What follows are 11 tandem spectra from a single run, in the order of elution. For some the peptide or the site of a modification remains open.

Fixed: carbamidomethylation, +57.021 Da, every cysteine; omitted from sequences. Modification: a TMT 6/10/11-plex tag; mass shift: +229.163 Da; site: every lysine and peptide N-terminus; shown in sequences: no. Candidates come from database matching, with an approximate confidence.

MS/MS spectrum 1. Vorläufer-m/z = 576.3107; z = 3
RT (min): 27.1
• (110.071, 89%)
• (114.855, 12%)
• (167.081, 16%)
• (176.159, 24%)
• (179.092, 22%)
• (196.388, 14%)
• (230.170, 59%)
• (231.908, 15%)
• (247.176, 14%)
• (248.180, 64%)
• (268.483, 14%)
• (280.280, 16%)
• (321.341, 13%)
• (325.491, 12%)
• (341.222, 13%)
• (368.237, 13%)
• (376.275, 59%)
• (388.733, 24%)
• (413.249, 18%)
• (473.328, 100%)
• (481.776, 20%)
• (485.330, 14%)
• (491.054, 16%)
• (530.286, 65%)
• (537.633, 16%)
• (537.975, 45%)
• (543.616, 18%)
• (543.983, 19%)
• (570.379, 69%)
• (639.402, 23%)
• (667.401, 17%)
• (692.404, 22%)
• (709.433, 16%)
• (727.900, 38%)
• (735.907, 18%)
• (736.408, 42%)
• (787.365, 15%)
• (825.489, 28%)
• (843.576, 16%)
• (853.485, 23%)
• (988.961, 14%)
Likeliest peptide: RVSHGSHS(ph)PPK (0.99)
Fragment annotation: 473.328: y2 | 110.071: immonium H | 570.379: y3 | 530.286: b8-H3PO4^2 | 230.170: tag ion | 376.275: y1 | 825.489: a6 | 388.733: y5-H3PO4^2 | 639.402: y4-H3PO4 | 853.485: b6 | 692.404: b4-NH3 | 709.433: b4

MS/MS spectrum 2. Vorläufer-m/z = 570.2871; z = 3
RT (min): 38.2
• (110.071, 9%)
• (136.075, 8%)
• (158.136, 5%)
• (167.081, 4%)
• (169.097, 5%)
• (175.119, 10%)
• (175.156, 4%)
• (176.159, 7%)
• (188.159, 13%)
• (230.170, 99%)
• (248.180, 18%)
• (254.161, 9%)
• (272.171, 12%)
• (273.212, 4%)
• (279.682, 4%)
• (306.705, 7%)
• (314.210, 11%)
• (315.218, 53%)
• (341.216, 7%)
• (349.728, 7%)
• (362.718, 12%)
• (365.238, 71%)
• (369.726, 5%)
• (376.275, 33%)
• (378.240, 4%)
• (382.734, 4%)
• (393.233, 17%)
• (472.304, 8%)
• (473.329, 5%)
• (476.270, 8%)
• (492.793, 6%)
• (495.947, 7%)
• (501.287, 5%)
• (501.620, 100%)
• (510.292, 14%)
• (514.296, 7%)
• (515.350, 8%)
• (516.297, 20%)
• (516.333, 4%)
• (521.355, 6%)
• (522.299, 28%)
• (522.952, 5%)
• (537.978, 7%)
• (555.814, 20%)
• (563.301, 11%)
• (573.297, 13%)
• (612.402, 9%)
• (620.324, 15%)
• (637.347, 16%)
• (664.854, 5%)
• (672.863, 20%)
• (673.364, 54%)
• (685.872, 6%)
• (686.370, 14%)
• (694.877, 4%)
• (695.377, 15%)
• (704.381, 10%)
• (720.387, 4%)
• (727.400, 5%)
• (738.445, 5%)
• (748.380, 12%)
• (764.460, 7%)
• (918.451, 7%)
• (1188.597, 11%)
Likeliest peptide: YM(ox)SGQTS(ph)PRK (0.95)
Fragment annotation: 230.170: tag ion | 365.238: a1 | 315.218: y3^2 | 376.275: y1 | 393.233: b1 | 620.324: b4-CH4SO | 748.380: b5-CH4SO | 563.301: b3-CH4SO | 612.402: y3-NH3 | 476.270: b2-CH4SO | 136.075: immonium Y | 515.350: y2-NH3 | 306.705: y3-NH3^2 | 349.728: y4-H3PO4^2 | 492.793: y7-H3PO4^2

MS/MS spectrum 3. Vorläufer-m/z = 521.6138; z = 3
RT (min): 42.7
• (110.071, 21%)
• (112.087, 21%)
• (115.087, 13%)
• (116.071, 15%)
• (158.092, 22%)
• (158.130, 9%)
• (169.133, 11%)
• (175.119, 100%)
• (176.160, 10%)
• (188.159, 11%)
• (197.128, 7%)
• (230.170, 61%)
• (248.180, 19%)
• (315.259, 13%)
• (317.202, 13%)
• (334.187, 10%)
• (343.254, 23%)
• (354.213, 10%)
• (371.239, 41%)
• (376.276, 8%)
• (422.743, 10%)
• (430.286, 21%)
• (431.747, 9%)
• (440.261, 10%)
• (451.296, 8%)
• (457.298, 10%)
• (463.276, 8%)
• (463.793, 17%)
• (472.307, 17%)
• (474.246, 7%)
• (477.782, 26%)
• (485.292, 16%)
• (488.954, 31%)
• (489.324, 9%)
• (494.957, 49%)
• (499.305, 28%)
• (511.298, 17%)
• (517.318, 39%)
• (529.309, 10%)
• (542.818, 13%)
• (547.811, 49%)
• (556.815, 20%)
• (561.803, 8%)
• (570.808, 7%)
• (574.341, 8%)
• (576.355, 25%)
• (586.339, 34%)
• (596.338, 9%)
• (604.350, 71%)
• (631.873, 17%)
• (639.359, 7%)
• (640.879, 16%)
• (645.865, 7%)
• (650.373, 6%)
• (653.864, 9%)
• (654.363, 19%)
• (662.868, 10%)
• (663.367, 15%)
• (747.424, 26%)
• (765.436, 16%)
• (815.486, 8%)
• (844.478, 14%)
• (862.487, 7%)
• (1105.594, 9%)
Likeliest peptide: LSSSPPRAS(ph)PVR (0.90); alternatively LSSS(ph)PPRASPVR (0.05)
Fragment annotation under the best match: 175.119: y1 | 604.350: b4 | 230.170: tag ion | 547.811: b9-H3PO4^2 | 371.239: y3 | 517.318: b3 | 586.339: b4-H2O | 488.954: parent-H3PO4^3 | 499.305: b3-H2O | 477.782: b7^2 | 576.355: a4 | 343.254: b1 | 158.092: y1-NH3 | 430.286: b2 | 112.087: immonium R-NH3 | 511.298: y5-H3PO4 | 315.259: a1 | 169.133: int. PV-CO | 440.261: y4-H3PO4 | 354.213: y3-NH3 | 489.324: a3 | 596.338: b10-H3PO4^2 | 561.803: y11-H3PO4^2 | 197.128: int. PV | 645.865: b11-H3PO4^2

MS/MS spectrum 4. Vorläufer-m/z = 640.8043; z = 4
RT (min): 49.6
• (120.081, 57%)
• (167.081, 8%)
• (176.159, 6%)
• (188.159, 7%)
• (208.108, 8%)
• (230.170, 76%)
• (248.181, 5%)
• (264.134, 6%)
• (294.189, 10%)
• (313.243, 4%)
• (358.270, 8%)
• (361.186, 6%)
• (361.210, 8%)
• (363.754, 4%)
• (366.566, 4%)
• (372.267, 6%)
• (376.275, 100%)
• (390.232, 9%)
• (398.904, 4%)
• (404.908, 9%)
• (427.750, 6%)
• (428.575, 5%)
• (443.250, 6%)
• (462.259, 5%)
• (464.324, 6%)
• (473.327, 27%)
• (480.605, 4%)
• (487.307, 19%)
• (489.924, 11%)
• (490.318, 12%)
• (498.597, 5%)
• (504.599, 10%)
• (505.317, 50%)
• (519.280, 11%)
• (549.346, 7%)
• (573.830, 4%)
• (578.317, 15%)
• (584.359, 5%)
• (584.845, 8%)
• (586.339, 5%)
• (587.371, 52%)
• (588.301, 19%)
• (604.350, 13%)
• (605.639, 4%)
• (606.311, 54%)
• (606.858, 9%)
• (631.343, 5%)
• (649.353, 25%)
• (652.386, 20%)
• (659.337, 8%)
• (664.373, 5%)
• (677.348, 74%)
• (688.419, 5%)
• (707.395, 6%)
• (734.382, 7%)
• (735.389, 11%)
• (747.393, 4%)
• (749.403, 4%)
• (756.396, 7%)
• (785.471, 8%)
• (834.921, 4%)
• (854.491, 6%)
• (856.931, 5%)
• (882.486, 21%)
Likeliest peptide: RKPSTS(ph)DDS(ph)DSNFEK (0.30); alternatively RKPSTS(ph)DDSDS(ph)NFEK (0.15); alternatively RKPS(ph)TSDDS(ph)DSNFEK (0.15); alternatively RKPST(ph)SDDS(ph)DSNFEK (0.15)
Fragment annotation under the best match: 376.275: y1 | 230.170: tag ion | 120.081: immonium F | 505.317: y2 | 652.386: y3 | 487.307: y2-H2O | 606.858: b7-H3PO4^2 | 358.270: a1 | 549.346: b6-H3PO4^2 | 372.267: b2^2 | 664.373: b8-H3PO4^2 | 363.754: b2-NH3^2 | 749.403: y4-NH3

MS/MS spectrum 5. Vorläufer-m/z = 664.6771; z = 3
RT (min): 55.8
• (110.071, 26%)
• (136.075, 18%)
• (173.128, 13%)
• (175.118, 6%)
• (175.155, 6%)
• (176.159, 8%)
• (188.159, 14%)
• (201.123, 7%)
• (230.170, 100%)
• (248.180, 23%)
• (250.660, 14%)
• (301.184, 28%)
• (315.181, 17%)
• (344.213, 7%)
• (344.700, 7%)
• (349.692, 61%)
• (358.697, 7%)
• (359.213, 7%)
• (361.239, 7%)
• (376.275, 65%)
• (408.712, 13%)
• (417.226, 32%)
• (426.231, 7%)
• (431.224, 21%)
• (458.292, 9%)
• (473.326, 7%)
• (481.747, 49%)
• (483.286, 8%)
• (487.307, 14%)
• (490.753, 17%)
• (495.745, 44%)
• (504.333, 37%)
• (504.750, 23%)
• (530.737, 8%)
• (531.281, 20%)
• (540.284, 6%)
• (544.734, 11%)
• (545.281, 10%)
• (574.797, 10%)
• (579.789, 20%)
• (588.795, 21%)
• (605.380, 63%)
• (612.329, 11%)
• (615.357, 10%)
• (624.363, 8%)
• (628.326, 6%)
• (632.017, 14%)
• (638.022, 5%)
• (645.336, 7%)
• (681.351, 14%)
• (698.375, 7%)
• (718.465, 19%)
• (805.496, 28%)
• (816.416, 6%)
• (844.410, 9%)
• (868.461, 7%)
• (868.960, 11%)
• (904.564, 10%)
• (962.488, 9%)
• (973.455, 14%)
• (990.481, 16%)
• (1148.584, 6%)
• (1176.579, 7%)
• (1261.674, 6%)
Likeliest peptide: NRES(ph)YEVSLTQK (0.99)
Fragment annotation: 230.170: tag ion | 376.275: y1 | 605.380: y3 | 349.692: b4-H3PO4^2 | 495.745: b6-H3PO4^2 | 504.333: y2 | 805.496: y5 | 588.795: b8-H3PO4^2 | 431.224: b5-H3PO4^2 | 718.465: y4 | 136.075: immonium Y | 315.181: b3^2 | 990.481: b6-H3PO4 | 250.660: b2^2 | 487.307: y2-NH3 | 632.017: parent-H3PO4^3 | 173.128: int. SL-CO | 612.329: b3-NH3 | 544.734: b6^2 | 904.564: y6 | 545.281: b7-H3PO4^2 | 483.286: b2-NH3 | 645.336: b9-H3PO4^2 | 1176.579: b8-H3PO4 | 344.213: b1 | 201.123: int. SL | 698.375: b4-H3PO4

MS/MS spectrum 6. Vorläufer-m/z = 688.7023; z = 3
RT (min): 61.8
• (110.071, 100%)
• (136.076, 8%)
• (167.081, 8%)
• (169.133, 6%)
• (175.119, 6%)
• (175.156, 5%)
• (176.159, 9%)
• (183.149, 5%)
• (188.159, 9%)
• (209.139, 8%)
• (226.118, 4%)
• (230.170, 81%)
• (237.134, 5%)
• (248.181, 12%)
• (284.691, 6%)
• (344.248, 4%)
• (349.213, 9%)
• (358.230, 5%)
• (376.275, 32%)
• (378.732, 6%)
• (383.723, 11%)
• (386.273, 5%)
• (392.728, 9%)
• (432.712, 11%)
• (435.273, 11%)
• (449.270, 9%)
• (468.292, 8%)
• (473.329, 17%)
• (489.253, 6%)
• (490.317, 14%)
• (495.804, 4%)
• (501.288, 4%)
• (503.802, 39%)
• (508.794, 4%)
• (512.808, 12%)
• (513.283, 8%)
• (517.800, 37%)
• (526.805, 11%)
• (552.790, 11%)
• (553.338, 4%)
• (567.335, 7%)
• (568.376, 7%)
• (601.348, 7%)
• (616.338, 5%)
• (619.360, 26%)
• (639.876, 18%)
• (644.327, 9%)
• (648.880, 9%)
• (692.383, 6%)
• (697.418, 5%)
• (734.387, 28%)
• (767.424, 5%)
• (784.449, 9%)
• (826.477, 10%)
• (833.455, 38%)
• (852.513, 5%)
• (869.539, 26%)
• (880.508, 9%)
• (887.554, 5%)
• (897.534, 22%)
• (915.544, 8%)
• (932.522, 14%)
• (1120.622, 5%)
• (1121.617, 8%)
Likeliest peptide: RLS(ph)ESLHVVDENK (0.98)
Fragment annotation: 110.071: immonium H | 230.170: tag ion | 833.455: y5 | 517.800: b7-H3PO4^2 | 376.275: y1 | 734.387: y4 | 619.360: y3 | 897.534: b6-H3PO4 | 490.317: y2 | 932.522: y6 | 432.712: b5-H2O^2 | 349.213: b4-H3PO4^2 | 784.449: b5-H3PO4 | 449.270: b6-H3PO4^2 | 392.728: b5-H3PO4^2 | 209.139: int. HV-CO | 568.376: b3-H3PO4 | 567.335: b8-H3PO4^2 | 601.348: y3-H2O | 284.691: b3-H3PO4^2 | 489.253: b6-H2O^2 | 697.418: b4-H3PO4 | 386.273: b1 | 237.134: int. HV

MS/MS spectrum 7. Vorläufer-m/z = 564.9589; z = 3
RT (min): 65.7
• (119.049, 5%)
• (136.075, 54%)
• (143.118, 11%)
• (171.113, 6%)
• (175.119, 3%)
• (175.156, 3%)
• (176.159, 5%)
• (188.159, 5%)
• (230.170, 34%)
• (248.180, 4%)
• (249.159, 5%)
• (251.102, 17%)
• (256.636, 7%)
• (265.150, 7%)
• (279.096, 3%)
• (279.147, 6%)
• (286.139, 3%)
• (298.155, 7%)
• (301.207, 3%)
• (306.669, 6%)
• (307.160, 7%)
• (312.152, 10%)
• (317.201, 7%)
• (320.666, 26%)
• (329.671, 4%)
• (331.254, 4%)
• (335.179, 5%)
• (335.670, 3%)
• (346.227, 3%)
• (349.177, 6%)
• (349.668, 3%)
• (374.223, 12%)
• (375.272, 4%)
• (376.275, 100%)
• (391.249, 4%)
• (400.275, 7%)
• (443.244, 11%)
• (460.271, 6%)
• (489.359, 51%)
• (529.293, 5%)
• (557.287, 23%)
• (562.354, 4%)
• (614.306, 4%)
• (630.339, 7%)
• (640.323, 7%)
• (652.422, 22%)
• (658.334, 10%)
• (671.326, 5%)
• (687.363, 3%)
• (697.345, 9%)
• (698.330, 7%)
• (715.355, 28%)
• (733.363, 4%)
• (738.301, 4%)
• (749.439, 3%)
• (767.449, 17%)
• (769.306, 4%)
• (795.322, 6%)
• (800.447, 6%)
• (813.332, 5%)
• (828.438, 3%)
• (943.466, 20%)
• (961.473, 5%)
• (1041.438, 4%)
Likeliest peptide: SGS(ph)NTGLDYIK (0.99)
Fragment annotation: 376.275: y1 | 136.075: immonium Y | 489.359: y2 | 230.170: tag ion | 715.355: b6-H3PO4 | 557.287: b4-H3PO4 | 652.422: y3 | 943.466: b8-H3PO4 | 767.449: y4 | 251.102: int. DY-CO | 374.223: b2 | 143.118: int. GL-CO | 443.244: b3-H3PO4 | 658.334: b5-H3PO4 | 317.201: b1 | 795.322: b6-H2O | 171.113: int. GL | 460.271: y6-H2O^2 | 813.332: b6 | 1041.438: b8 | 738.301: b5-H2O | 286.139: int. GLD | 828.438: b7-H3PO4 | 279.096: int. DY | 749.439: y4-H2O | 346.227: a2

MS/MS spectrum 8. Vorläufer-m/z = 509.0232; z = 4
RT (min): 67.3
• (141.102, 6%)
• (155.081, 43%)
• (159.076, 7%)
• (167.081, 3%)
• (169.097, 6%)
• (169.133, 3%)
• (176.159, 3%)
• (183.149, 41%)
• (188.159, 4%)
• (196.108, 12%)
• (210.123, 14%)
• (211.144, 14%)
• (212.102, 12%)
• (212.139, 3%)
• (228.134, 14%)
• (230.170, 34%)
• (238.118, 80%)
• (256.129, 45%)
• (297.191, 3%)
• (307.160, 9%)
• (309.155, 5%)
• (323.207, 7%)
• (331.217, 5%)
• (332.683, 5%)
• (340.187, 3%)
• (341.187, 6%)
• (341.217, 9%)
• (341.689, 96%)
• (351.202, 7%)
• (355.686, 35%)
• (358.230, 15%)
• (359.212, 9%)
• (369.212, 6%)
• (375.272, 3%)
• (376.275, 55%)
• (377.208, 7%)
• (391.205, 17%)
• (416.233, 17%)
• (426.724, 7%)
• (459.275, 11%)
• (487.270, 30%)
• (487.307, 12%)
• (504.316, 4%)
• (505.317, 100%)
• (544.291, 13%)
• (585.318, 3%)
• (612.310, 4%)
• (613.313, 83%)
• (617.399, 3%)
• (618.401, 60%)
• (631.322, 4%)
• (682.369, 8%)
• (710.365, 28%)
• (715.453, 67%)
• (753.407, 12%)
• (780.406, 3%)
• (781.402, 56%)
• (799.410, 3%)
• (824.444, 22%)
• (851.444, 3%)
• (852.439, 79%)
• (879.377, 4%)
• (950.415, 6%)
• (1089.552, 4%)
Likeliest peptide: EGAGS(ph)PAAPGTLPLEK (0.99)
Fragment annotation: 505.317: y2 | 613.313: b5-H3PO4 | 238.118: int. PGT-H2O | 852.439: b8-H3PO4 | 715.453: y4 | 618.401: y3 | 781.402: b7-H3PO4 | 376.275: y1 | 256.129: int. PGT | 155.081: int. PG | 183.149: int. LP-CO | 230.170: tag ion | 487.270: b3 | 710.365: b6-H3PO4 | 416.233: b2 | 358.230: y4^2 | 211.144: int. LP | 544.291: b4 | 487.307: y2-H2O | 459.275: a3 | 359.212: b1 | 159.076: int. GT | 950.415: b8 | 369.212: int. PGTL | 169.097: int. PA | 141.102: int. PA-CO | 331.217: a1 | 879.377: b7 | 340.187: int. PLE

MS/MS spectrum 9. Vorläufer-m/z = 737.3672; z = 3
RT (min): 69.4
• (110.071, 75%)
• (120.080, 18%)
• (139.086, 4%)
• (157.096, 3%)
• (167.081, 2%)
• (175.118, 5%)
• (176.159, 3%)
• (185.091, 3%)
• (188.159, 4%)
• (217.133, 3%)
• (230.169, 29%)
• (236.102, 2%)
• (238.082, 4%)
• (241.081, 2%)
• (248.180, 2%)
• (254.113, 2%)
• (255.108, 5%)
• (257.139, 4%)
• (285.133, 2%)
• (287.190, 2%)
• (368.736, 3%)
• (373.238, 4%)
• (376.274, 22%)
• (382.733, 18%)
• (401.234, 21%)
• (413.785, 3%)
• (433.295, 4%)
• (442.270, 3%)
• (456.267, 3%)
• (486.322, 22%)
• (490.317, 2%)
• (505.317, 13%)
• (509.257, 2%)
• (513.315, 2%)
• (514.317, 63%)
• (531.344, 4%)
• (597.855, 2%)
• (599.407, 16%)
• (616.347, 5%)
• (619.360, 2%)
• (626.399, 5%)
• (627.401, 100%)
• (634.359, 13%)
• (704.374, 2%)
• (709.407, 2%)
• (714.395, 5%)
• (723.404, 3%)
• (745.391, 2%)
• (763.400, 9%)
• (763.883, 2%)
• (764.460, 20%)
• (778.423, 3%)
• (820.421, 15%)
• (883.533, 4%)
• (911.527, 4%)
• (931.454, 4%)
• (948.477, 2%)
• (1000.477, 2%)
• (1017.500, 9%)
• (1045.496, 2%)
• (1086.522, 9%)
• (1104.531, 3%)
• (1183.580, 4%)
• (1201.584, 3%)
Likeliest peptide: GNLLHFPSS(ph)QGEEEK (0.85); alternatively GNLLHFPS(ph)SQGEEEK (0.15)
Fragment annotation under the best match: 627.401: b4 | 110.071: immonium H | 514.317: b3 | 230.169: tag ion | 376.274: y1 | 486.322: a3 | 401.234: b2 | 764.460: b5 | 120.080: immonium F | 382.733: b5^2 | 599.407: a4 | 820.421: y5 | 505.317: y2 | 634.359: y3 | 763.400: y4 | 1017.500: y7-H3PO4 | 616.347: y3-H2O | 911.527: b6 | 883.533: a6 | 931.454: y6-NH3 | 373.238: a2 | 257.139: int. HF-CO | 456.267: b6^2 | 1201.584: y9-H3PO4 | 1104.531: y8-H3PO4 | 185.091: int. PS | 157.096: int. PS-CO | 948.477: y6 | 285.133: int. HF | 745.391: y4-H2O | 287.190: b1 | 509.257: y7-H3PO4^2 | 167.081: int. PS-H2O

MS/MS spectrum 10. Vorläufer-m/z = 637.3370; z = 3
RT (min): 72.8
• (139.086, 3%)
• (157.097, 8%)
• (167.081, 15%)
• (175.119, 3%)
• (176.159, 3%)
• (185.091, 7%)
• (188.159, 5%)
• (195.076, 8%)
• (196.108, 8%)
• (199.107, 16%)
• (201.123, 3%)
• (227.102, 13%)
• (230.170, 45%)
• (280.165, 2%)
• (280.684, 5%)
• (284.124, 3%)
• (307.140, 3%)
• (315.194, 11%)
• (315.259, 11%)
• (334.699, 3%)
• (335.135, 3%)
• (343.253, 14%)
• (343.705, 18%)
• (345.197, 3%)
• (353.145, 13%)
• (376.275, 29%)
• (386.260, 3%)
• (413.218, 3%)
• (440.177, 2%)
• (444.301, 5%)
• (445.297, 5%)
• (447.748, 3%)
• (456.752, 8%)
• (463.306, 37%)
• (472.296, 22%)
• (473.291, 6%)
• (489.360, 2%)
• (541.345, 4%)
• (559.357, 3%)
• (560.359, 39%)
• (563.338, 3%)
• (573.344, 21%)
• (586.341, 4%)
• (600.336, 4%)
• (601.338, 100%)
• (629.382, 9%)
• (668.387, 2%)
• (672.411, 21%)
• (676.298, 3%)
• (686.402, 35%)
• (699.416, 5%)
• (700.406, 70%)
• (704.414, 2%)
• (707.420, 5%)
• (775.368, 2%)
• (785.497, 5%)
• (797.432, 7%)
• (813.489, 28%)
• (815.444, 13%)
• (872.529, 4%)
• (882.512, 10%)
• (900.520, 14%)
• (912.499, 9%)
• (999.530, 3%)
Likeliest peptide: IEEVLSPEGS(ph)PSK (0.99)
Fragment annotation: 601.338: b3 | 700.406: b4 | 230.170: tag ion | 560.359: y3 | 463.306: y2 | 686.402: y5-H3PO4 | 376.275: y1 | 813.489: b5 | 472.296: b2 | 573.344: a3 | 672.411: a4 | 343.705: y5-H3PO4^2 | 199.107: int. PE-CO | 167.081: int. SP-H2O | 900.520: b6 | 343.253: b1 | 227.102: int. PE | 815.444: y6-H3PO4 | 315.194: y4-H3PO4^2 | 315.259: a1 | 882.512: b6-H2O | 629.382: y4-H3PO4 | 912.499: y7-H3PO4 | 456.752: y7-H3PO4^2 | 157.097: int. SP-CO | 185.091: int. SP | 785.497: a5 | 280.684: y3^2 | 444.301: a2 | 445.297: y2-H2O | 872.529: a6 | 201.123: int. LS | 284.124: int. PEG | 999.530: y8-H3PO4 | 775.368: y12-H2O^2

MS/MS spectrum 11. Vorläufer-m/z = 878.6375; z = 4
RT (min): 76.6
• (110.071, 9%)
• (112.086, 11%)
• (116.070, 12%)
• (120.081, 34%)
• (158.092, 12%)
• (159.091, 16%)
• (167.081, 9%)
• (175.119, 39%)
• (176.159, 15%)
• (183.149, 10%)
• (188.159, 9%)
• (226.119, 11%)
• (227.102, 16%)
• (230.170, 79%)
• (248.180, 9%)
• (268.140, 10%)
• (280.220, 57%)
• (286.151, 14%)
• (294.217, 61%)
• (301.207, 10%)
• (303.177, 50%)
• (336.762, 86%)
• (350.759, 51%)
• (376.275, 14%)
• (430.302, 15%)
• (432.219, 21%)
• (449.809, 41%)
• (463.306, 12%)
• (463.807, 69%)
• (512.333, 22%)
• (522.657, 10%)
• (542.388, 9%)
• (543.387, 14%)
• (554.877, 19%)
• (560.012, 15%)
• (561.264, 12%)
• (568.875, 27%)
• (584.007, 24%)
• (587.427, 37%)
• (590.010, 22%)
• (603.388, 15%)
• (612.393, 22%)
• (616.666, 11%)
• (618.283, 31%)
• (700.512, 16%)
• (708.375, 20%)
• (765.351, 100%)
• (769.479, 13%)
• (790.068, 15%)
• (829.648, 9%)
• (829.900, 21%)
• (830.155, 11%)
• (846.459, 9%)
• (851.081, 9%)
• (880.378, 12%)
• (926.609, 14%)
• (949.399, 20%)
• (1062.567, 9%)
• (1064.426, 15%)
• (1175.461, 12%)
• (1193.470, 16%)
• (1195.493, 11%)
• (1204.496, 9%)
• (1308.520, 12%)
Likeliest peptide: KLPEPLSWRS(ph)DEEDEDS(ph)DFGEEQR (0.50); alternatively KLPEPLS(ph)WRSDEEDEDS(ph)DFGEEQR (0.50)
Fragment annotation under the best match: 765.351: y6 | 230.170: tag ion | 463.807: b4^2 | 294.217: b1^2 | 350.759: b2^2 | 303.177: y2 | 175.119: y1 | 587.427: b1 | 120.081: immonium F | 618.283: y5 | 568.875: b6^2 | 512.333: b5^2 | 612.393: b7^2 | 432.219: y3 | 949.399: y8-H3PO4 | 700.512: b2 | 159.091: immonium W | 227.102: int. PE | 1193.470: y10-H3PO4 | 1064.426: y9-H3PO4 | 603.388: b7-H2O^2 | 286.151: y2-NH3 | 926.609: b4 | 158.092: y1-NH3 | 561.264: y4 | 880.378: y7 | 112.086: immonium R-NH3 | 616.666: b11^3 | 522.657: b9^3

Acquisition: Sample from Homo sapiens. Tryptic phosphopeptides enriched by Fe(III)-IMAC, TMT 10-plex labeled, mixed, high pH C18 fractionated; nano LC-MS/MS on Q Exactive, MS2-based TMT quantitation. Sample conditions: material: biliary tract cancer cells; strain: KKU-213; time: 30 min; extract: Fe(III)-IMAC phosphopeptide enrichment. Proteins were subjected to digestion with trypsin. What were the spectra measured on? Q Exactive.